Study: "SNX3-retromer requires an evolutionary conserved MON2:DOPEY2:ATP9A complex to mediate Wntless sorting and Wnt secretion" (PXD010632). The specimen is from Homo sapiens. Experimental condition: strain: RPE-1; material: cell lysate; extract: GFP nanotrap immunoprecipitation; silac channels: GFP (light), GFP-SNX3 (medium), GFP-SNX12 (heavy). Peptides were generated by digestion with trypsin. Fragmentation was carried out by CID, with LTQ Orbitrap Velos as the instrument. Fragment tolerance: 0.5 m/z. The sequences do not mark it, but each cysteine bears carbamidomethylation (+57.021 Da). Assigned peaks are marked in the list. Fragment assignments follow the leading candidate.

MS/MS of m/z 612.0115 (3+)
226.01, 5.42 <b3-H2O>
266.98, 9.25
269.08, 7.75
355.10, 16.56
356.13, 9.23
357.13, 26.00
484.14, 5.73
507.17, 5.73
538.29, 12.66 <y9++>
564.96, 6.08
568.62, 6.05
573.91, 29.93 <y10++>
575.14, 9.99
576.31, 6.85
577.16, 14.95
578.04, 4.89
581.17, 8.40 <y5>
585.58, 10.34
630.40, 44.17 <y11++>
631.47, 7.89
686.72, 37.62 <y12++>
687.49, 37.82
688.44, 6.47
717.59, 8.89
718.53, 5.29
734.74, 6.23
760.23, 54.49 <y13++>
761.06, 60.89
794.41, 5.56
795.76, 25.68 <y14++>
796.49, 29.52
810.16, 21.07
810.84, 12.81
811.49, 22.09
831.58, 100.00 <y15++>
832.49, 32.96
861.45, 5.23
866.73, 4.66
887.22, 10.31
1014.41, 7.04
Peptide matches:
1. ATAAFILANEHNVALFK[+4.0251] (confidence 0.99)
Chemical formula: C85H128[2H]4N22O23
Precursor mass error: +2.2 ppm
Matched intensity: 43%
Cleavages seen: 8 of 16
Source protein: Importin-5 (IPO5, O00410)
Location: 196-212
Taxon: Homo sapiens
Neutral mass: 1833.013 Da